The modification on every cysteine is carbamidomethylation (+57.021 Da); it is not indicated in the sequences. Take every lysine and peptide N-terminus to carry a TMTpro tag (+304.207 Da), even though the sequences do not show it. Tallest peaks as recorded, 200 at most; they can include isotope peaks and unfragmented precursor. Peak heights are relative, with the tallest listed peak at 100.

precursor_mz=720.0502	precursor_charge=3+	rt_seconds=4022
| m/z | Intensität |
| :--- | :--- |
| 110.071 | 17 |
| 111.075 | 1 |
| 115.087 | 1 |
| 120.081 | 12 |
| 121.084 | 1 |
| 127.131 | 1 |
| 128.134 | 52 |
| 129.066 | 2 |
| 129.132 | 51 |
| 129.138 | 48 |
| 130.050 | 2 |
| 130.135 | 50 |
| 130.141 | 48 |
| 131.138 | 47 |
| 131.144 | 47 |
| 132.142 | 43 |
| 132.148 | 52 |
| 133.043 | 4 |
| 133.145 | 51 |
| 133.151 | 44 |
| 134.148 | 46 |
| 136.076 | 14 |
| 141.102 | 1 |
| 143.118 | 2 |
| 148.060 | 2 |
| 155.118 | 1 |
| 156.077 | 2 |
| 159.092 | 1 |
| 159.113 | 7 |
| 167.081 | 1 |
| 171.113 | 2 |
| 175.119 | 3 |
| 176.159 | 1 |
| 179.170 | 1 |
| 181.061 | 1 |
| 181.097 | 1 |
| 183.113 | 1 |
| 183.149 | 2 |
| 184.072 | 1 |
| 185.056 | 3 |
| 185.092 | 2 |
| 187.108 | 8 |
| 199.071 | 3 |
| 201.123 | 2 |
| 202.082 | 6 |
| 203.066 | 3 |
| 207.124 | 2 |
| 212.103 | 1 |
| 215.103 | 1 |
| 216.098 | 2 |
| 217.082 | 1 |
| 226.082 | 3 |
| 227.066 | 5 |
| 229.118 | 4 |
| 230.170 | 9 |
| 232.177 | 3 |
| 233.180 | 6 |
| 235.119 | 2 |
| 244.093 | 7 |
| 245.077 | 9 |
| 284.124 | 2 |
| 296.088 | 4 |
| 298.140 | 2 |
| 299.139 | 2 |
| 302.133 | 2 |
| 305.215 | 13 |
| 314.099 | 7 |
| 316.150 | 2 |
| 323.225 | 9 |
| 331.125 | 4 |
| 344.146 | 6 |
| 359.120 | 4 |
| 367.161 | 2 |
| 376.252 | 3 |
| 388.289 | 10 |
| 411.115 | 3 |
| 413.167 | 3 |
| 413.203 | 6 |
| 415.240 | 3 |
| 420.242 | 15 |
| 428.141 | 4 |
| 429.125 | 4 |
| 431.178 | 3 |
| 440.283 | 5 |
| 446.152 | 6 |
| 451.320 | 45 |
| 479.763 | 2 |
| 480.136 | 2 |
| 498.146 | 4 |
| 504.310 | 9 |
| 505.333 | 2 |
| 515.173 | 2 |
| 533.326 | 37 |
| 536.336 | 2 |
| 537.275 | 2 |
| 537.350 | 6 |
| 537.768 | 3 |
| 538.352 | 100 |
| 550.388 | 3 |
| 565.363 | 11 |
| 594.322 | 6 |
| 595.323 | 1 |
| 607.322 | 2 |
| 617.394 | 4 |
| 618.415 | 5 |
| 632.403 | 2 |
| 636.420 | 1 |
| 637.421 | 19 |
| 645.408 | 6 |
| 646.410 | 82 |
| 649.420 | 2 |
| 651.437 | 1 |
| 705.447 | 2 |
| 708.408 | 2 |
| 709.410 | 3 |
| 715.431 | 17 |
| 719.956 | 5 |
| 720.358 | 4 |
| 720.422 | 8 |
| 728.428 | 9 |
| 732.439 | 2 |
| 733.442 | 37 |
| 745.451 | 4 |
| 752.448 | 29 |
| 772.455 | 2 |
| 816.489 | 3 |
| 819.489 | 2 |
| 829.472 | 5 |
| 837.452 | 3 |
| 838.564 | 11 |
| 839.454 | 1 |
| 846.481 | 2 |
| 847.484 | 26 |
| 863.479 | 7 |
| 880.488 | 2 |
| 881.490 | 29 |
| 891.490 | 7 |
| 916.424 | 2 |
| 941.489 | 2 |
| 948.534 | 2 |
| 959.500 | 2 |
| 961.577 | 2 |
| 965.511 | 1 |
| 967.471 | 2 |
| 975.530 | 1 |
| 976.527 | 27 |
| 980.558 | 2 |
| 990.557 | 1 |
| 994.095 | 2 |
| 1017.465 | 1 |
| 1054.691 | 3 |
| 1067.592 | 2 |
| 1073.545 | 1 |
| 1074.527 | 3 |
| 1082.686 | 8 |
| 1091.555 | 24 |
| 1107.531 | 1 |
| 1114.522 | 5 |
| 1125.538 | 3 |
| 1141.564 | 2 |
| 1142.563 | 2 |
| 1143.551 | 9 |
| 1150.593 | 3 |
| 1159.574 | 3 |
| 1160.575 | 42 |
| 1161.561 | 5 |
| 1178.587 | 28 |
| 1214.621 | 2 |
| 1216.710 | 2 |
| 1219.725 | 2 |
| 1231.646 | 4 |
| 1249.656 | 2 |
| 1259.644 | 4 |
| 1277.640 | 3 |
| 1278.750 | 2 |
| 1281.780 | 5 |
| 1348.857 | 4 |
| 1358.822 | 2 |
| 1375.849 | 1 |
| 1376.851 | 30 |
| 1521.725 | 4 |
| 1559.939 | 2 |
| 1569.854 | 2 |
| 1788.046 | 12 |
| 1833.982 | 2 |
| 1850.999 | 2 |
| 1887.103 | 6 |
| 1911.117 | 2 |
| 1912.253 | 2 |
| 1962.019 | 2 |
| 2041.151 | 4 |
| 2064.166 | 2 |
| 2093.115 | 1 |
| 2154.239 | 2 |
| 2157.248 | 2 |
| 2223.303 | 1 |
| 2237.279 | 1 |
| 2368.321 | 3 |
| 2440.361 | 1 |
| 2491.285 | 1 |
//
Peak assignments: y1 at 451.320, y2 at 538.352, y3 at 637.421, y4 at 752.448, y5 at 881.490, y6 at 980.558, y7 at 1067.592, b1 at 420.242, b2 at 533.326, b3 at 646.410, b4 at 733.442, b5 at 847.484, b6 at 976.527, b7 at 1091.555, b8 at 1178.587, b11 at 1521.725, y5-H2O at 863.479, b4-H2O at 715.431, b5-H2O at 829.472, b6-NH3 at 959.500, b7-H2O at 1073.545, b7-NH3 at 1074.527, b8-H2O at 1160.575, b8-NH3 at 1161.561, b9-H2O at 1259.644, a2 at 505.333, a3 at 618.415, a4 at 705.447, a5 at 819.489, a6 at 948.534, a8 at 1150.593, internal SV-CO at 159.113, internal LS-H2O at 183.113, internal SN-H2O at 184.072, internal DS-H2O at 185.056, internal SV at 187.108, internal LS at 201.123, internal SN at 202.082, internal DS at 203.066, internal DV at 215.103, internal NE-CO at 216.098, internal ED-CO at 217.082, internal NE-H2O at 226.082, internal ED-H2O at 227.066, internal VE at 229.118, internal NE at 244.093, internal ED at 245.077, internal DSV-H2O at 284.124, internal SVE-H2O at 298.140, internal DSV at 302.133, internal SVE at 316.150, internal SNE at 331.125, internal VED at 344.146, internal NED at 359.120, internal EDSV at 431.178, internal SNED at 446.152, cleaved tag at 305.215, tag reporter at 127.131, tag reporter at 128.134, tag reporter at 129.132, tag reporter at 129.138, tag reporter at 130.135, tag reporter at 130.141, tag reporter at 131.138, tag reporter at 131.144, tag reporter at 132.142, tag reporter at 132.148, tag reporter at 133.145, tag reporter at 133.151, tag reporter at 134.148
Putative peptide: DLLSNEDSVEDVSK
Estimated confidence: 0.99
Other possibilities: none
Modifications: only the fixed ones
Chemical formula: C79[13C]14H154N18[15N]4O35
Calculated monoisotopic mass: 2157.1298 Da
Mass error: -0.5 ppm
Matched intensity: 74%
Cleavages seen: 13 of 13
Source protein: Sodium-dependent neutral amino acid transporter B(0)AT2 (Slc6a15, Q08469)
Location: 22-35
Taxon: Rattus norvegicus

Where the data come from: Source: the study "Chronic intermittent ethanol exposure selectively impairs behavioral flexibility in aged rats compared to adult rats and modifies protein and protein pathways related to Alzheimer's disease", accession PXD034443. The biological material was derived from Rattus norvegicus. Proteolysis: trypsin. Instrument used: Q Exactive HF.